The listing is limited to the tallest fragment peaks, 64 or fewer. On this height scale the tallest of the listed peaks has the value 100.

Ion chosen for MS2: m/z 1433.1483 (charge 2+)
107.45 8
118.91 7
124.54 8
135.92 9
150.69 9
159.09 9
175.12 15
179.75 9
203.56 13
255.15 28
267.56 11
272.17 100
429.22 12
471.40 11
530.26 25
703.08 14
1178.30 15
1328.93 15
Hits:
1. WIETEFENSIAPFEGGGAVGEDEEPR (0.60)
Ion assignments:
175.12,y(1)+
272.17,y(2)+
429.22,b(3)+
530.26,b(4)+
255.15,y(2)-NH3+
159.09,Imm-W

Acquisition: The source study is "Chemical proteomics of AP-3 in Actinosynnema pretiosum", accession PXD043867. The biological material was derived from Actinosynnema pretiosum. Protease used: trypsin. Peptides were fragmented with HCD and the spectra were recorded on Orbitrap Fusion Lumos.